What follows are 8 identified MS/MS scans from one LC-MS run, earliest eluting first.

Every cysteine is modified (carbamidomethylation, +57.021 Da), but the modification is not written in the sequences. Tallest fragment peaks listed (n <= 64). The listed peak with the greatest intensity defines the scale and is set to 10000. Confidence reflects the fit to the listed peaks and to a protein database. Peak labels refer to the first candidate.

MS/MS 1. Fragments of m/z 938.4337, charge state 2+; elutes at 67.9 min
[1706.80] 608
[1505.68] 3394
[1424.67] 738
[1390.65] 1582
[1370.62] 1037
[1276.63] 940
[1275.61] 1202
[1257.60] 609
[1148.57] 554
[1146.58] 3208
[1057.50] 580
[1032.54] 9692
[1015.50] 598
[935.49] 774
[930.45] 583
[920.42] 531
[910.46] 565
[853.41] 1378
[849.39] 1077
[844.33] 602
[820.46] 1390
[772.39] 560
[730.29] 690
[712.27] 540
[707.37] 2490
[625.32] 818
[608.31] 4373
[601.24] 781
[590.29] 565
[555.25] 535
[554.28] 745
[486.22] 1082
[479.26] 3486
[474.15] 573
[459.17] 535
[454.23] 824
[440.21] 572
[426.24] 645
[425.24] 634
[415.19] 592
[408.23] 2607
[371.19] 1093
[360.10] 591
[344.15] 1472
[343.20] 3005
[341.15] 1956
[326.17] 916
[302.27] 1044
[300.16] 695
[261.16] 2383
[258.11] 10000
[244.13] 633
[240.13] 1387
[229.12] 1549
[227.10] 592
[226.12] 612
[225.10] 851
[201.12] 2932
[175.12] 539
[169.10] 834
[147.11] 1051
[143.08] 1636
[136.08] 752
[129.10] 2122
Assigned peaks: 129.10 y1-H2O, 143.08 b2, 147.11 y1, 201.12 DI-CO internal, 229.12 DI internal, 244.13 y2-NH3, 258.11 b3, 261.16 y2, 300.16 ADI internal, 326.17 PDL internal, 341.15 ENP internal, 343.20 a4, 344.15 DID internal, 360.10 DDE internal, 371.19 b4, 408.23 y3, 415.19 ADID internal, 425.24 PDLV internal, 440.21 NPDL internal, 459.17 DIDD internal, 474.15 DDEN internal, 479.26 y4, 486.22 b5, 554.28 PDLVE internal, 590.29 y5-H2O, 601.24 b6, 608.31 y5, 625.32 PDLVEA internal, 707.37 y6, 712.27 b7-H2O, 730.29 b7, 820.46 y7, 844.33 b8, 935.49 y8, 1032.54 y9, 1146.58 y10, 1390.65 y12, 1505.68 y13
Assignment: AADIDDENPDLVEAFNK
Confidence in the match: 99%
Backbone bonds with an ion: 15 of 16

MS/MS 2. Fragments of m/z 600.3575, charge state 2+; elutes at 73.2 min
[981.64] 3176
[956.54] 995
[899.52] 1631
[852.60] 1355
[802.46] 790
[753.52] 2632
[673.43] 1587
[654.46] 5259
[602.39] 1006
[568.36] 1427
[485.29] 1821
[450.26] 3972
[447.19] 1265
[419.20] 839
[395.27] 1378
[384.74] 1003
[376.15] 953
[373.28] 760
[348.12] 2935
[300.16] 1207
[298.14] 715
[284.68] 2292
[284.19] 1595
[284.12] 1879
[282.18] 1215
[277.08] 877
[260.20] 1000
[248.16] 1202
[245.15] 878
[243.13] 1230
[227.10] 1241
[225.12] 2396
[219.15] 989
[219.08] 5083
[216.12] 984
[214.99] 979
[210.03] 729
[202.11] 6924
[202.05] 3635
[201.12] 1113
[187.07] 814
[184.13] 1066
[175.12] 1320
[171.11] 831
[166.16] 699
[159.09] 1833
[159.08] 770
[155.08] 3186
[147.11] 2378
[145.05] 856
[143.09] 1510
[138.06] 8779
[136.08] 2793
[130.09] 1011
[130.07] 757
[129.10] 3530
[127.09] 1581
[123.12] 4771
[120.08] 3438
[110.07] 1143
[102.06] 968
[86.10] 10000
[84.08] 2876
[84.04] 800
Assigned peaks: 84.04 imm. E-H2O, 84.08 imm. K-NH3, 86.10 imm. L/I, 102.06 imm. E, 129.10 y1-H2O, 130.09 y1-NH3, 147.11 y1, 155.08 b2-CH4SO, 219.08 b2, 260.20 y2, 282.18 PLA internal, 284.12 b3-CH4SO, 348.12 b3, 373.28 y3, 376.15 M[+15.9949]EV internal, 395.27 PLAL internal, 419.20 a4, 447.19 b4, 568.36 precursor-CH4SO++, 654.46 y6, 753.52 y7, 852.60 y8, 981.64 y9
Assignment: AM[+15.9949]EVVPLALLK
Confidence in the match: 99%
Backbone bonds with an ion: 7 of 10

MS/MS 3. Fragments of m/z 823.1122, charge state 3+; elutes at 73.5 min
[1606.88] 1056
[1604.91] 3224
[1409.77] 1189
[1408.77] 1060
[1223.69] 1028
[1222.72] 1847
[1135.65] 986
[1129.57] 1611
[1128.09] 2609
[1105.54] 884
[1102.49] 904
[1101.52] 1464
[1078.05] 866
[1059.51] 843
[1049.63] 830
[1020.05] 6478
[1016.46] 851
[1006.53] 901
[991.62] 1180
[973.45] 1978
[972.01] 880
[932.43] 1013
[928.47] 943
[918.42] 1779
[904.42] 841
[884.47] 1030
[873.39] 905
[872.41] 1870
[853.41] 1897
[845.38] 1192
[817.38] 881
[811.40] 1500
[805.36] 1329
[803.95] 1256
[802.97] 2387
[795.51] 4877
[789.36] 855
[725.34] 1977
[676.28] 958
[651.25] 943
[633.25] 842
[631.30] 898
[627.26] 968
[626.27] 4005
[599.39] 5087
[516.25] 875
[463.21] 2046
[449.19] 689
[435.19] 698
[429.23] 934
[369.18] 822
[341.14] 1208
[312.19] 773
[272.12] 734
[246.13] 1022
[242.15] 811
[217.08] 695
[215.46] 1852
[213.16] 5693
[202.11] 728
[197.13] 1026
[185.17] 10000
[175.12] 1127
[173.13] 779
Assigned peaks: 185.17 a2, 197.13 PV internal, 213.16 b2, 217.08 TD internal, 272.12 PSS internal, 429.23 b4, 435.19 PSSY internal, 599.39 y5, 795.51 y7, 802.97 y15++, 991.62 y9, 1020.05 y19++, 1128.09 y21++, 1222.72 y12, 1604.91 y15
Assignment: LVTDPSSYPVWSSGPVPVPLNKK
Confidence in the match: 90%
Backbone bonds with an ion: 7 of 22

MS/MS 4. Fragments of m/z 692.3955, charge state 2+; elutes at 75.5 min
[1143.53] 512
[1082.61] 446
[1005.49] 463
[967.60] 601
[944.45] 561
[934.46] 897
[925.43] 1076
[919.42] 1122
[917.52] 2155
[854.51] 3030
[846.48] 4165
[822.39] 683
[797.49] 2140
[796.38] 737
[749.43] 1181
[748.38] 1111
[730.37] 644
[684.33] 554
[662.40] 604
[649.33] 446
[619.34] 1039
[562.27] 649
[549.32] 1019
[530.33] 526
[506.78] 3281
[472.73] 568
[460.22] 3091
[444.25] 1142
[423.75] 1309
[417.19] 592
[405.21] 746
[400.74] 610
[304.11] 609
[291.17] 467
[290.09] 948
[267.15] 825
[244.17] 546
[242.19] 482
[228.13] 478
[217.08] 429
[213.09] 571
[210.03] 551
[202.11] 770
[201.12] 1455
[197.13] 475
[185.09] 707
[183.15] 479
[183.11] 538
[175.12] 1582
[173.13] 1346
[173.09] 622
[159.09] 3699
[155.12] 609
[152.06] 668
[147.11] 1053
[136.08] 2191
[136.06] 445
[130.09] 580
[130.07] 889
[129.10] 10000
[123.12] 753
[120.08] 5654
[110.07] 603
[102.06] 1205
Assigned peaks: 102.06 imm. E, 173.13 a2, 175.12 y1, 183.11 b2-H2O, 201.12 b2, 417.19 b4, 530.33 y4, 797.49 y7, 854.51 y8, 967.60 y9
Assignment: LSTDLGPAVLLER
Confidence in the match: 99%
Backbone bonds with an ion: 6 of 12
Looks chimeric with: KTVDPMTLKEWYDIKAPSIFQVR [z=4] - 444.25 b4, 549.32 y4, 749.43 y6, 846.48 y7, 917.52 y8

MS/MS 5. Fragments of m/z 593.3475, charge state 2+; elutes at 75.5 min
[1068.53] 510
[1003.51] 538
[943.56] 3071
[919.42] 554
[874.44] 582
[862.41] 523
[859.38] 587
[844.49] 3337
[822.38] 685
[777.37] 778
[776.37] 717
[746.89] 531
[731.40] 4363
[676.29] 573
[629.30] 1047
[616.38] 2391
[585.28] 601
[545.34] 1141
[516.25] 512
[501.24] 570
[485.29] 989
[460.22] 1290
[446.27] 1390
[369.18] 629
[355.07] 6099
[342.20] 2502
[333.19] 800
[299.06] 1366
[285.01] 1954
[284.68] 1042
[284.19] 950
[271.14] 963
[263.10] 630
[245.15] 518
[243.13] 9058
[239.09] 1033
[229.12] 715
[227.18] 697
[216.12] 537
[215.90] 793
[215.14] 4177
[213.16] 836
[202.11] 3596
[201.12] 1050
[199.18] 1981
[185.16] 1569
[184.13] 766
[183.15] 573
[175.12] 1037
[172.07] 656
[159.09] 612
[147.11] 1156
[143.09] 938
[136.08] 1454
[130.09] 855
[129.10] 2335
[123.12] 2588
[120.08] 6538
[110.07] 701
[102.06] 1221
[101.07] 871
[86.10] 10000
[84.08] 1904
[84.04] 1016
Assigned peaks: 84.04 imm. E-H2O, 86.10 imm. L/I, 102.06 imm. E, 175.12 y1, 185.16 VL-CO internal, 201.12 EV-CO internal, 213.16 VL internal, 215.14 a2, 229.12 EV internal, 243.13 b2, 333.19 y3, 342.20 b3, 446.27 y4, 545.34 y5, 616.38 y6, 731.40 y7, 844.49 y8, 943.56 y9
Assignment: LEVLDAVLASR
Confidence in the match: 99%
Backbone bonds with an ion: 8 of 10

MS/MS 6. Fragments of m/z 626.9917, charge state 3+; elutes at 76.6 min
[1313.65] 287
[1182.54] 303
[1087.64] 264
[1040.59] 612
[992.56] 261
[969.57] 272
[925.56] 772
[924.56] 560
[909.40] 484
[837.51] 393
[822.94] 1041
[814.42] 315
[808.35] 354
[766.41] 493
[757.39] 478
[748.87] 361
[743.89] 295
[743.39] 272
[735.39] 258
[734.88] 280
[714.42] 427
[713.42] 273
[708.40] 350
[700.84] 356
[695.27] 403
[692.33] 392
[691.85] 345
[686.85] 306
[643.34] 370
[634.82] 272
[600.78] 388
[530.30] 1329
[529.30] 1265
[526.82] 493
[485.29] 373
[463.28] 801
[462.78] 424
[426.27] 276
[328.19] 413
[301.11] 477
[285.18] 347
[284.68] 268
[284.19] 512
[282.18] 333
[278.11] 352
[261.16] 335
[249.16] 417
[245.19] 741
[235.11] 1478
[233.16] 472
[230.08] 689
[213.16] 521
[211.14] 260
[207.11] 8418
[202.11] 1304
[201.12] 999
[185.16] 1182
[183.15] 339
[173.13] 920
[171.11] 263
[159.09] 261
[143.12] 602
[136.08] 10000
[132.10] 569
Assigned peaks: 132.10 y1, 136.08 imm. Y, 173.13 LS-CO internal, 201.12 LS internal, 207.11 a2, 230.08 ND internal, 235.11 b2, 245.19 y2, 278.11 YN internal, 301.11 NDA internal, 708.40 y12++, 814.42 y14-NH3++, 822.94 y14++, 837.51 y7, 1087.64 y9
Assignment: AYNDAQEHLTKYLSLI
Confidence in the match: 90%
Backbone bonds with an ion: 6 of 15

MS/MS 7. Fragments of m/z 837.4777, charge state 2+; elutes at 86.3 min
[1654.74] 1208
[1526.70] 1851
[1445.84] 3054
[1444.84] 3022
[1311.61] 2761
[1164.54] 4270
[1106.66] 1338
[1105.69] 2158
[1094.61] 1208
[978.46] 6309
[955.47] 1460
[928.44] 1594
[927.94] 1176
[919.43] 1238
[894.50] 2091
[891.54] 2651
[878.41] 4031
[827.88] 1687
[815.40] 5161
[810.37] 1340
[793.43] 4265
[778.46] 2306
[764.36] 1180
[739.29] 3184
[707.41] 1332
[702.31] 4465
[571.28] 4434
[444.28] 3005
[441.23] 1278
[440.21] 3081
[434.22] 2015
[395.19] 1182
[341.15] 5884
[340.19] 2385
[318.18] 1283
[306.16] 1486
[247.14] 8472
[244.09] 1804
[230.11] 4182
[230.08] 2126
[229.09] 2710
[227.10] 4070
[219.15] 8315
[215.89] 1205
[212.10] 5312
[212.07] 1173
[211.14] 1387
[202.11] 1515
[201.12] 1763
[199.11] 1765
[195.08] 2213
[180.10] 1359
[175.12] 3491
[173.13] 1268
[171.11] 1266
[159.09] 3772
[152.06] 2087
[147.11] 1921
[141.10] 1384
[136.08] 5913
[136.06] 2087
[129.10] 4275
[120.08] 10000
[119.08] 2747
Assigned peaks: 120.08 imm. F, 129.10 y1-H2O, 147.11 y1, 212.10 b2-H2O, 230.11 b2, 707.41 y6, 891.54 y8, 1444.84 y13, 1445.84 y13 isotope
Assignment: TQPELTLLAVNTFVK
Confidence in the match: 90%
Backbone bonds with an ion: 4 of 14
Looks chimeric with: VFAPNEVTGASQFWYLMHQMR [z=3] - 175.12 y1, 247.14 b2, 306.16 y2, 318.18 b3, 434.22 y3, 571.28 y4, 702.31 y5, 815.40 y6, 978.46 y7, 1164.54 y8, 1311.61 y9, 1526.70 y11

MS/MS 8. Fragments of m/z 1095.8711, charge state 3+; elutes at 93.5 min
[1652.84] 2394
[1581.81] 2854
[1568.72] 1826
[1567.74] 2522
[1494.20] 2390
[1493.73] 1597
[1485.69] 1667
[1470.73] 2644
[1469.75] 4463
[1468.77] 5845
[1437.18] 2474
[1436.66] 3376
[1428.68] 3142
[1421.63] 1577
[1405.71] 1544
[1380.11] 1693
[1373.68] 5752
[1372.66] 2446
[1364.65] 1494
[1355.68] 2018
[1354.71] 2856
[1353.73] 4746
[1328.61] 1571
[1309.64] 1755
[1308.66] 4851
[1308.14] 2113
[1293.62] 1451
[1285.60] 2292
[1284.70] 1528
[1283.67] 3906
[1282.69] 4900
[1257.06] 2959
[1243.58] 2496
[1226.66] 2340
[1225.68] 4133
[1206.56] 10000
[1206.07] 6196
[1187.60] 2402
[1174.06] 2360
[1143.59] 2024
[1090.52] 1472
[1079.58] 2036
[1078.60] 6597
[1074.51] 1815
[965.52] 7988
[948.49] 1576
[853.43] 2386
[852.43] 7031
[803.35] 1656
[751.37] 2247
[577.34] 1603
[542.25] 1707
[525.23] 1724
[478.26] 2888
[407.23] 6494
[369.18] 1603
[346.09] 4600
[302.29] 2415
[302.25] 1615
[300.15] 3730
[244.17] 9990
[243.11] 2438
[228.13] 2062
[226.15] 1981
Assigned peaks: 300.15 b3, 525.23 b5-NH3, 542.25 b5, 751.37 y6, 852.43 y7, 948.49 y17++, 965.52 y8, 1078.60 y9, 1225.68 y10, 1243.58 b11-H2O, 1282.69 y11, 1308.14 y23++, 1353.73 y12, 1372.66 y24++, 1468.77 y13, 1493.73 y26++, 1581.81 y14, 1652.84 y15
Assignment: GEINQEDQSFLEDKALDAGFILTCVAYPK[+14.0157]
Confidence in the match: 99%
Backbone bonds with an ion: 14 of 28

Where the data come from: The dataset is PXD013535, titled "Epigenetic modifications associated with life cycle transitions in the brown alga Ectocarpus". The specimen is from Ectocarpus siliculosus. Sample conditions: strain: Ec32; material: histones from isolated nuclei; extract: acid-extracted histones, SDS-PAGE gel band, protease digest. The enzyme used for digestion was trypsin. The fragmentation method was HCD, and the measurements were made on Q Exactive HF-X.